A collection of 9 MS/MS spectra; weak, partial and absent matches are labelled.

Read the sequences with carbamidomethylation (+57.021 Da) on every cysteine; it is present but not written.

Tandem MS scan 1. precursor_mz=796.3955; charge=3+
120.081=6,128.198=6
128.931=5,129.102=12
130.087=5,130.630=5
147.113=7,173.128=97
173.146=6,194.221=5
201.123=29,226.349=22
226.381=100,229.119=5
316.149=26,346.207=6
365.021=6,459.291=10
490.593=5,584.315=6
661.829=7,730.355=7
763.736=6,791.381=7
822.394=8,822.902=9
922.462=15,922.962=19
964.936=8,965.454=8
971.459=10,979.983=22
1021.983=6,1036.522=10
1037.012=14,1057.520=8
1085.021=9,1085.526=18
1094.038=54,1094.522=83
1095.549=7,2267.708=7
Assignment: SLDLDSIIAEVKAQYEDIAQK with a potassium ion in place of a proton (+37.956 Da) (unlocalised)
How sure: 90%
Alternative assignments: nothing close
From protein: Keratin, type II cytoskeletal 1 (KRT1, P04264) | Residues: 344-364 | Measured neutral mass: 2386.165 Da
Ions assigned: 129.102 y1-H2O, 130.087 y1-NH3, 147.113 y1, 173.128 a2, 201.123 b2, 229.119 internal LD, 316.149 b3, 346.207 y3, 459.291 y4, 730.355 y12++, 822.394 y14++, 822.902 y14++ isotope, 922.462 y16++, 922.962 y16++ isotope, 964.936 b17++, 971.459 y17-NH3++, 979.983 y17++, 1036.522 y18++, 1057.520 b10, 1085.021 y19-H2O++, 1085.526 y19-NH3++, 1094.038 y19++

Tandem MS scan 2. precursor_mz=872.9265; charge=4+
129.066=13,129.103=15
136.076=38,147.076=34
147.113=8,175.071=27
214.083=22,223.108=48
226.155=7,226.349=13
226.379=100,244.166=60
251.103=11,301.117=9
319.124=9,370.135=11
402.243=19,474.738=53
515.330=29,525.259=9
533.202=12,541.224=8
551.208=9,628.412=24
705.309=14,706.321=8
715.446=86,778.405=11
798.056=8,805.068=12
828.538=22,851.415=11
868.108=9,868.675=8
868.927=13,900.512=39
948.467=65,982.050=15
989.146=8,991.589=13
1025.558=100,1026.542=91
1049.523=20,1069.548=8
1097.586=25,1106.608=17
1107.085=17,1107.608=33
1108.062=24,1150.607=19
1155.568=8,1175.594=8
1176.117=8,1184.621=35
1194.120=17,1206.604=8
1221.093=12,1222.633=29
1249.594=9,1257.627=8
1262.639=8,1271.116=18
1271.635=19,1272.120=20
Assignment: none found
Measured neutral mass: 3487.677 Da

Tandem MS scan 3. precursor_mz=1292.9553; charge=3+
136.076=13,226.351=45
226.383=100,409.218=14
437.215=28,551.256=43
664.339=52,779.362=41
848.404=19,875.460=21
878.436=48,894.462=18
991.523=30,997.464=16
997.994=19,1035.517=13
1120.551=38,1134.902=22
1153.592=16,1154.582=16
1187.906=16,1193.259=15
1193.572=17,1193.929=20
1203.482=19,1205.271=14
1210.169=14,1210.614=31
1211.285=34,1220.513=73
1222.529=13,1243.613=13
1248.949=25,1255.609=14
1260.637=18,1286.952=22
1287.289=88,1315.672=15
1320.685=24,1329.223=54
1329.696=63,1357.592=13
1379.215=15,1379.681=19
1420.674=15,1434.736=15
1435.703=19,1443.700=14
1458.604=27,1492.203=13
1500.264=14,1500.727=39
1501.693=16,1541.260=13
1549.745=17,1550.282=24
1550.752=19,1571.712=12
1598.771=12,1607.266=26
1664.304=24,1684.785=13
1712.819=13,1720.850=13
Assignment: LGEHNIDVLEGNEQFINAAKIITHPNFNGNTLDND
How sure: 90%
Alternative assignments: nothing close
Share of listed intensity explained: 47% | From protein: Trypsin (P00761) | Residues: 58-92 | Measured neutral mass: 3875.844 Da | Order taken from the database: L1-H4, G11-E13, Q14-F15, I16-K20, P25-N26, F27-D35
Ions assigned: 409.218 a4, 437.215 b4, 551.256 b5, 664.339 b6, 779.362 b7, 848.404 b15++, 878.436 b8, 991.523 b9, 1120.551 b10, 1153.592 b21++, 1203.482 y11-NH3, 1220.513 y11, 1260.637 b23++, 1286.952 prec-H2O+++, 1287.289 prec-NH3+++, 1320.685 b24-NH3++, 1357.592 y12, 1420.674 b13, 1434.736 b26++, 1443.700 y26++, 1458.604 y13, 1541.260 y28-NH3++, 1549.745 y28++, 1571.712 y14, 1598.771 y29-NH3++, 1607.266 y29++, 1684.785 y15, 1720.850 y31++

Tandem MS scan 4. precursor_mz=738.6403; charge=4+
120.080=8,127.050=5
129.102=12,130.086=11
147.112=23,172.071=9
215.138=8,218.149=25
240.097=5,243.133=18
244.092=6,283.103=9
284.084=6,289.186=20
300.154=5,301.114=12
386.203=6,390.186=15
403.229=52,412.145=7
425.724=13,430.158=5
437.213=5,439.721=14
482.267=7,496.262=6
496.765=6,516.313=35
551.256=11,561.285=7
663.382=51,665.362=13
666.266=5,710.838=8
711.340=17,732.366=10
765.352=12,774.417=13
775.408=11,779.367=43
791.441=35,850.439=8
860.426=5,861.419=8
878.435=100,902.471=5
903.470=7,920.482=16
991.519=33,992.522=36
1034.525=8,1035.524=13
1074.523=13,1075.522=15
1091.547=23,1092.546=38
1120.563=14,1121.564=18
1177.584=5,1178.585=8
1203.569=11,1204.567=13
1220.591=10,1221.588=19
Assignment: SRIQVRLGEHN[Deamidated]IDVLEGNEQFINAAK
How sure: 40%
Alternative assignments: SRIQVRLGEHNIDVLEGNEQFINAAK picked at isotope +1 - 20%; SRIQ[Deamidated]VRLGEHNIDVLEGNEQFINAAK - 20%
Measured neutral mass: 2950.532 Da
Ions assigned (best match): 120.080 imm(F), 129.102 y1-H2O, 130.086 y1-NH3, 147.112 y1, 218.149 y2, 283.103 internal EGN-H2O, 289.186 y3, 300.154 internal LGE, 301.114 internal EGN, 386.203 y4-NH3, 403.229 y4, 430.158 internal EGNE, 437.213 internal LGEH, 516.313 y5, 663.382 y6, 774.417 y7-NH3, 791.441 y7, 850.439 b22+++, 902.471 y8-H2O, 903.470 y24+++, 920.482 y8, 1034.525 y9, 1074.523 y10-NH3, 1075.522 y10-NH3 isotope, 1091.547 y10, 1203.569 y11-NH3, 1204.567 y11-NH3 isotope, 1220.591 y11

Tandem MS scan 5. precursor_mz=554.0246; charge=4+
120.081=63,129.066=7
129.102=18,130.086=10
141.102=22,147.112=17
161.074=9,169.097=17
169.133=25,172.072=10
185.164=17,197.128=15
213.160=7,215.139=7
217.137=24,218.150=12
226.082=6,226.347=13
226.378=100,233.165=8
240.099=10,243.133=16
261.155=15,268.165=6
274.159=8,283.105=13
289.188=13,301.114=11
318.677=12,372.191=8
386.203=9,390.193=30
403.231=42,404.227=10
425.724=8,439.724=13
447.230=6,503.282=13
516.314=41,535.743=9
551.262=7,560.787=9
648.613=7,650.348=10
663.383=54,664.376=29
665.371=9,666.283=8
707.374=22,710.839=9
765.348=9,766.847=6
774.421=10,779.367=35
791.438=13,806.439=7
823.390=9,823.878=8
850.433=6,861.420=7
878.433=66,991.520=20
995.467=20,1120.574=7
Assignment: LGEHNIDVLEGN[Deamidated]EQFINAAK picked at isotope +1
How sure: 80%
Alternative assignments: LGEHNIDVLEGN[Deamidated]EQ[Deamidated]FINAAK - 5%
A deamidated peptide is hard to tell from a heavier isotope of the unmodified one.
From protein: Trypsin (P00761) | Residues: 58-77 | Measured neutral mass: 2212.069 Da (M+1 peak)
Ions assigned (best match): 120.081 imm(F), 129.102 y1-H2O, 130.086 y1-NH3, 147.112 y1, 185.164 internal VL-CO, 213.160 internal VL, 215.139 internal LE-CO, 218.150 y2, 243.133 internal LE, 289.188 y3, 386.203 y4-NH3, 390.193 b7++, 403.231 y4, 439.724 b8++, 516.314 y5, 551.262 b5, 560.787 b10++, 663.383 y6, 766.847 b14-NH3++, 774.421 y7-NH3, 779.367 b7, 791.438 y7, 861.420 b8-NH3, 878.433 b8, 991.520 b9, 1120.574 b10

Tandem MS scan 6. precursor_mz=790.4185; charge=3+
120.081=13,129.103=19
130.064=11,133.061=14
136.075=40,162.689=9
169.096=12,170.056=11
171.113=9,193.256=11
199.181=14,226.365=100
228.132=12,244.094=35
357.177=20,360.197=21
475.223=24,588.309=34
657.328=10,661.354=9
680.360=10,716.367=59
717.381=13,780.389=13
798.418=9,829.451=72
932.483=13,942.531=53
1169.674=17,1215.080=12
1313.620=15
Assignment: N[Deamidated]QILNLTTDNANILLQIDNAR picked at isotope +1
How sure: 65%
Alternative assignments: N[Deamidated]QILN[Deamidated]LTTDNANILLQIDNAR - 10%; N[Deamidated]QILNLTTDN[Deamidated]ANILLQIDNAR - 5%; NQ[Deamidated]ILNLTTDN[Deamidated]ANILLQIDNAR - 5%
Measured neutral mass: 2368.234 Da (M+1 peak)
Ions assigned (best match): 228.132 internal LN, 244.094 b2, 357.177 b3, 360.197 y3, 475.223 y4, 588.309 y5, 680.360 b6-NH3, 716.367 y6, 829.451 y7, 942.531 y8, 1169.674 y10, 1313.620 b12

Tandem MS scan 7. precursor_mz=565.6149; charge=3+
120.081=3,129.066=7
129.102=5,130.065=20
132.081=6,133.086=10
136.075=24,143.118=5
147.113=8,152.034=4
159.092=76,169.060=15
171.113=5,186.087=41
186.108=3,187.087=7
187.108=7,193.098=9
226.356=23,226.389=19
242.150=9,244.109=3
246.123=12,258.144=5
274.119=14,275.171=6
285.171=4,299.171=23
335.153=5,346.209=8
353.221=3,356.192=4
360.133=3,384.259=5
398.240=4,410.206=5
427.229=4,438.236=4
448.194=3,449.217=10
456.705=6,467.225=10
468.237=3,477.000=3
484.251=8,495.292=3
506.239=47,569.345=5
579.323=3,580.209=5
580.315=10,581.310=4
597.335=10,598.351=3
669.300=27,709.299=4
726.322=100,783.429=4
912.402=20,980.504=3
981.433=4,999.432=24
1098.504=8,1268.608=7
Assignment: QLQGIVSWGYGCAQK
How sure: 50%
Alternative assignments: QLQGIVSWGGYCAQK - 25%; QLQGIVSGWYGCAQK - 25%
These differ by one swap of neighbours.
Measured neutral mass: 1693.823 Da
Ions assigned (best match): 129.102 y1-H2O, 136.075 imm(Y), 143.118 internal GI-CO, 147.113 y1, 159.092 imm(W), 171.113 internal GI, 186.087 internal QG, 187.108 internal VS, 242.150 b2, 244.109 internal WG, 246.123 internal SW-CO, 258.144 y2-NH3, 274.119 internal SW, 275.171 y2, 299.171 internal LQG, 346.209 y3, 360.133 internal CAQ, 398.240 internal QGIV, 410.206 b4-NH3, 427.229 b4, 506.239 y4, 709.299 y6-NH3, 726.322 y6, 1268.608 y11

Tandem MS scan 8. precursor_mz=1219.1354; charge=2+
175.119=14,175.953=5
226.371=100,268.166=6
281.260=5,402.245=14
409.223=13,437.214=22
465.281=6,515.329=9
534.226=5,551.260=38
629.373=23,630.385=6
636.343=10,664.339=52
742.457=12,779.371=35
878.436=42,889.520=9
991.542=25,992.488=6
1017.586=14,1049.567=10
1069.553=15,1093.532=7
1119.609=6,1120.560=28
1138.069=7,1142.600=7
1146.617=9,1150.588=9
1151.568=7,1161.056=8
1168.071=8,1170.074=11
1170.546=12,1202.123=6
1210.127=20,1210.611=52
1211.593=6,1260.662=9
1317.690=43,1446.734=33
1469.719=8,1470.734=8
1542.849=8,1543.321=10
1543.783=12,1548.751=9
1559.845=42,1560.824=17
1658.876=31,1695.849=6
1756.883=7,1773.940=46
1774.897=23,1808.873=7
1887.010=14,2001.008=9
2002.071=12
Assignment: LGEHNIDVLEGNEQFINAAKII
How sure: 90%
Alternative assignments: nothing close
Share of listed intensity explained: 49% | From protein: Trypsin (P00761) | Residues: 58-79 | Measured neutral mass: 2436.256 Da | Order taken from the database: L1-E3, G11-Q14, F15-I16, N17-I22
Ions assigned: 437.214 b4, 534.226 b5-NH3, 551.260 b5, 636.343 a6, 664.339 b6, 779.371 b7, 878.436 b8, 1069.553 y19++, 1120.560 b10, 1210.127 prec-H2O++, 1210.611 prec-NH3++, 1317.690 y12, 1446.734 y13, 1548.751 b14, 1559.845 y14, 1756.883 y16-NH3, 1773.940 y16, 1808.873 b16, 1887.010 y17

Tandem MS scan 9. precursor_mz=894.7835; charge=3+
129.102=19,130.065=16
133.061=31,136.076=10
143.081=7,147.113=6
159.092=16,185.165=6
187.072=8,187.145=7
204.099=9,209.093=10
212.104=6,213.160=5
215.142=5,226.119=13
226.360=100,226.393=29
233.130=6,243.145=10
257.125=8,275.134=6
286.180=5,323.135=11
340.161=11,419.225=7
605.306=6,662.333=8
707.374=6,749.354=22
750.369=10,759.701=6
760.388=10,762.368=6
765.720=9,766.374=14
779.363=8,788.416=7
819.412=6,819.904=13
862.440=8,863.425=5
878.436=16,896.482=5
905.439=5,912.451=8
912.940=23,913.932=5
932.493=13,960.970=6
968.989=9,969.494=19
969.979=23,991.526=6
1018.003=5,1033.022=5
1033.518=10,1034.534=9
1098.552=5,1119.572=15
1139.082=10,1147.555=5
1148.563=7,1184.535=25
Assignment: NKPGVYTKVCN[Deamidated]YVNWIQQTIAAN
How sure: 20%
Alternative assignments: NKPGVYTKVCNYVNWIQQ[Deamidated]TIAAN - 20%; NKPGVYTKVCNYVN[Deamidated]WIQQTIAAN - 20%; NKPGVYTKVCNYVNWIQ[Deamidated]QTIAAN - 15%
Same sequence; the site is what is uncertain.
Measured neutral mass: 2681.329 Da
Ions assigned (best match): 133.061 y1, 136.076 imm(Y), 159.092 imm(W), 187.072 y2-NH3, 204.099 y2, 226.119 b2-NH3, 243.145 b2, 257.125 y3-H2O, 275.134 y3, 760.388 b7, 819.904 b14++, 912.940 b15++, 960.970 b16-NH3++, 969.494 b16++, 1033.518 b17++, 1139.082 b19-H2O++

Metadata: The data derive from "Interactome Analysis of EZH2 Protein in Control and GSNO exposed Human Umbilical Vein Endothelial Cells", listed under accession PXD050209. The sample under study is from Homo sapiens. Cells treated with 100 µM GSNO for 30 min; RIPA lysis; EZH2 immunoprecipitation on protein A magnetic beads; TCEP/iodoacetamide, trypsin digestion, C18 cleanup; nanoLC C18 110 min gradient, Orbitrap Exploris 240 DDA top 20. Conditions of this sample: strain: HUVEC; material: endothelial cell lysate; extract: EZH2 immunoprecipitate. enzyme=trypsin. Instrument used: Orbitrap Exploris 240. Fragmentation used: HCD.